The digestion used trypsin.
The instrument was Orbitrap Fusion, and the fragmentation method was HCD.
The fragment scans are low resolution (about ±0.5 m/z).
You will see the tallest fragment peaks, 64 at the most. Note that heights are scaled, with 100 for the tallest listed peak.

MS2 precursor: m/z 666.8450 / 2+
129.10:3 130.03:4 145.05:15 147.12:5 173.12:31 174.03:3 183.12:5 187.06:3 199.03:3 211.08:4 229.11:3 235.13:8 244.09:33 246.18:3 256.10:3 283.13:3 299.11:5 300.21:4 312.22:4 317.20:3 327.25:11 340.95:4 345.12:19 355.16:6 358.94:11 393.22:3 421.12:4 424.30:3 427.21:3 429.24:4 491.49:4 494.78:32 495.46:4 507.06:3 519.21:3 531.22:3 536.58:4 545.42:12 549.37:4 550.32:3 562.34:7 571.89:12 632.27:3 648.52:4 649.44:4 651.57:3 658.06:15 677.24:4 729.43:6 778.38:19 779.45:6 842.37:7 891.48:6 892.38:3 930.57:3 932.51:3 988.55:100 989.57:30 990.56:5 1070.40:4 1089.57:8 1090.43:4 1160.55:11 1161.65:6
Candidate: TAATPITDAC[+57.0215]AIK, probability 99%
Monoisotopic mass: 1331.6755 Da
Bond coverage: 9 of 12
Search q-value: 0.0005
Specificity: one end was not made by the enzyme
Order not shown by the fragments: T1-A2, C10-I12
Identified fragments:
129.10 3 y(1)-H2O
130.03 4 y(1)-NH3
145.05 15 a(2)
147.12 5 y(1)
173.12 31 b(2)
174.03 3 none
183.12 5 none
187.06 3 none
199.03 3 none
211.08 4 none
229.11 3 none
235.13 8 none
244.09 33 b(3)
246.18 3 none
256.10 3 none
283.13 3 none
299.11 5 none
300.21 4 none
312.22 4 none
317.20 3 a(4)
327.25 11 b(4)-H2O
340.95 4 none
345.12 19 b(4)
355.16 6 none
358.94 11 none
393.22 3 none
421.12 4 none
424.30 3 b(5)-H2O
427.21 3 none
429.24 4 none
491.49 4 none
494.78 32 y(9)++
495.46 4 none
507.06 3 none
519.21 3 none
531.22 3 none
536.58 4 none
545.42 12 y(10)++
549.37 4 none
550.32 3 none
562.34 7 y(5)
571.89 12 y(11)-H2O++
632.27 3 none
648.52 4 none
649.44 4 none
651.57 3 none
658.06 15 parent-H2O++
677.24 4 y(6)
729.43 6 none
778.38 19 y(7)
779.45 6 y(7) iso1
842.37 7 b(9)
891.48 6 y(8)
892.38 3 y(8) iso1
930.57 3 none
932.51 3 none
988.55 100 y(9)
989.57 30 y(9) iso1
990.56 5 none
1070.40 4 none
1089.57 8 y(10)
1090.43 4 y(10) iso1
1160.55 11 y(11)
1161.65 6 y(11) iso1